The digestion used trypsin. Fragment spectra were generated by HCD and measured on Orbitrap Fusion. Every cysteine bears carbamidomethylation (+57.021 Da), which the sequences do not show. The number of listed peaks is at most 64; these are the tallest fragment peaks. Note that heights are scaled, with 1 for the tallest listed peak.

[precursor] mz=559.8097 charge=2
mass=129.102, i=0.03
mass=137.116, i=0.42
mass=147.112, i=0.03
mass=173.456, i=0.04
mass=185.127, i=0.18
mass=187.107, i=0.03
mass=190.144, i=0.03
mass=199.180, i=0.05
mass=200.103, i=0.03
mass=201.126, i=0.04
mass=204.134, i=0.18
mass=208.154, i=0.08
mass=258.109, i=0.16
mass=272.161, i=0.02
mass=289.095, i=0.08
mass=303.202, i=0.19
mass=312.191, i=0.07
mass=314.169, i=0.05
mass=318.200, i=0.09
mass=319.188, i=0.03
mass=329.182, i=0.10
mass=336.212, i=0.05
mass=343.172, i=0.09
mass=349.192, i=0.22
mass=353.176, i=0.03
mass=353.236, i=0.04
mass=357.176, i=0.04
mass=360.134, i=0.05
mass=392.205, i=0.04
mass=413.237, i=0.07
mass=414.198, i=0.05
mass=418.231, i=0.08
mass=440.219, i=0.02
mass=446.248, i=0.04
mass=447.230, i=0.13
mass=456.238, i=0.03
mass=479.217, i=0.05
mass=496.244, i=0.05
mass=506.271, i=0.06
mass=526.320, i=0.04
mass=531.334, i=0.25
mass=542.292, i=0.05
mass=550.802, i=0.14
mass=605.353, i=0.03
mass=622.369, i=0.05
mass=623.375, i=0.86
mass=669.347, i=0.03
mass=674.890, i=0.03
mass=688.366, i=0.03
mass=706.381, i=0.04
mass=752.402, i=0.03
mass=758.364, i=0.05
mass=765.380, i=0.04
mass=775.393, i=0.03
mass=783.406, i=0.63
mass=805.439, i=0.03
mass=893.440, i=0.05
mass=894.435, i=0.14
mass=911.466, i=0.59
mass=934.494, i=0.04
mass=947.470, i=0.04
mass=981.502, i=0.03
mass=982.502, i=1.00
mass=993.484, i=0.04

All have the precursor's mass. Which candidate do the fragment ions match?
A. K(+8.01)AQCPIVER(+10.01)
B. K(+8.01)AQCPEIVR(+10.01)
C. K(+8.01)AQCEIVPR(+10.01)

Answer: A

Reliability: 0.99
Explained peaks: y1 = 185.127 | y2 = 314.169 | y3 = 413.237 | y4 = 526.320 | y5 = 623.375 | y5^2 = 312.191 | y6 = 783.406 | y6^2 = 392.205 | y7 = 911.466 | y7^2 = 456.238 | y8 = 982.502 | b2 = 208.154 | b3 = 336.212 | b4 = 496.244 | b6 = 706.381 | b7 = 805.439 | b8 = 934.494 | y7-NH3 = 894.435 | y7-H2O^2 = 447.230 | b2-H2O = 190.144 | b3-H2O = 318.200 | b3-NH3 = 319.188 | b4-NH3 = 479.217 | b6-H2O = 688.366 | precursor-H2O^2 = 550.802 | internal AQ = 200.103 | internal QC = 289.095 | internal AQC = 360.134